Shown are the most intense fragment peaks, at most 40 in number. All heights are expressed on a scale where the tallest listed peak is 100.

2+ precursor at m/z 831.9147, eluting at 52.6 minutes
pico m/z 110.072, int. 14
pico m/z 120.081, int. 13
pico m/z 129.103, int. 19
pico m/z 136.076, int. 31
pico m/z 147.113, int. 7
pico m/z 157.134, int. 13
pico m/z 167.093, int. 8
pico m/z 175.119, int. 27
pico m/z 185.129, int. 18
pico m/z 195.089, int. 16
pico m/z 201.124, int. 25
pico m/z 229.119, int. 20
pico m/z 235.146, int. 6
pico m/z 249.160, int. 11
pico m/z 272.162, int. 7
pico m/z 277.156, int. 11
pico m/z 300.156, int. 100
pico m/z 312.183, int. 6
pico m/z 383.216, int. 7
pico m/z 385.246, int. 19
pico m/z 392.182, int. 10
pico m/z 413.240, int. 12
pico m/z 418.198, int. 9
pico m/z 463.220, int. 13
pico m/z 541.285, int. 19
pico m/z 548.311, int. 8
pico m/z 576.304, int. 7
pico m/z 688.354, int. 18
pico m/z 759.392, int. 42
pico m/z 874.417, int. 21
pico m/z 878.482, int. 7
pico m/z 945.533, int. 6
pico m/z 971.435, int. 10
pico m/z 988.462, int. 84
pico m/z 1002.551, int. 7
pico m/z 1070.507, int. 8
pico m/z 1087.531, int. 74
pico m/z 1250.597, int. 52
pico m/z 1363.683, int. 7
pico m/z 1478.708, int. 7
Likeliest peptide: LADLYVNDAFGTAHR (very strong, 99%)
Chemical formula: C74H111N21O23
Theoretical neutral mass: 1661.8162 Da
Measured neutral mass: 1661.815 Da
Cleavage: one end was not made by the enzyme
Stretches of unproven order: L1-A2, G11-T12, A13-H14
Labelled peaks: 110.072 [Imm-H] | 120.081 [Imm-F] | 136.076 [Imm-Y] | 157.134 [a2] | 175.119 [y1] | 185.129 [b2] | 201.124 [internal DL-CO] | 229.119 [internal DL] | 249.160 [internal LY-CO] | 272.162 [a3] | 277.156 [internal LY] | 300.156 [b3] | 383.216 [y3] | 385.246 [a4] | 392.182 [internal DLY] | 413.240 [b4] | 463.220 [internal ADLY] | 541.285 [y5] | 548.311 [a5] | 576.304 [b5] | 688.354 [y6] | 759.392 [y7] | 874.417 [y8] | 971.435 [y9-NH3] | 988.462 [y9] | 1070.507 [y10-NH3] | 1087.531 [y10] | 1250.597 [y11] | 1363.683 [y12] | 1478.708 [y13]

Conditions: Proteins were subjected to digestion with trypsin. Which fragmentation method? HCD.